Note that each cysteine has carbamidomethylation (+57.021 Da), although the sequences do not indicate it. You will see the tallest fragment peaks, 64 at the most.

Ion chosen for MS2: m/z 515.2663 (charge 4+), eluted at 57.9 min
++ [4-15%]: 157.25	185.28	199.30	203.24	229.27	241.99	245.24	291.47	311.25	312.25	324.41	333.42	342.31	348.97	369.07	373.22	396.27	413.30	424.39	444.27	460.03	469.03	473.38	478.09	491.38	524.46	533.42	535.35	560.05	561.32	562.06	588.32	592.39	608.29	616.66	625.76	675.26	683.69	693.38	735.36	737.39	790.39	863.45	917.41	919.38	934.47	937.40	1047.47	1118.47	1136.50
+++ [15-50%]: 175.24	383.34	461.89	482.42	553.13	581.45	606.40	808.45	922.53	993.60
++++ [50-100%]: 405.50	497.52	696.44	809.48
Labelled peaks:
* 175.24 = y1
* 312.25 = y2
* 383.34 = y3
* 482.42 = y4
* 581.45 = y5
* 291.47 = y5++
* 696.44 = y6
* 348.97 = y6++
* 809.48 = y7
* 405.50 = y7++
* 922.53 = y8
* 461.89 = y8++
* 993.60 = y9
* 497.52 = y9++
* 561.32 = y10++
* 683.69 = y12++
* 203.24 = b2
* 535.35 = b5
* 592.39 = b6
* 693.38 = b7
* 808.45 = b8
* 937.40 = b9
* 533.42 = b10++
* 1136.50 = b11
* 790.39 = b8-H2O
* 1047.47 = b10-H2O
* 524.46 = b10-H2O++
* 1118.47 = b11-H2O
* 560.05 = b11-H2O++
First choice: AMKGFGTDEQAIIDVVAHR - high
PTMs: none | Cleavages seen: 15 of 18 | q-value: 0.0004 | Protein's organism: Pogona vitticeps | Observed mass: 2057.036 Da | Residues the ladder does not order: A1-M2, K3-F5

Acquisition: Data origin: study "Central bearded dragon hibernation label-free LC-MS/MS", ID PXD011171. The sample analysed here came from Pogona vitticeps. Digestion was done with trypsin. Instrument: Orbitrap Fusion Lumos. Fragments were measured at unit resolution, so match them within 0.5 m/z.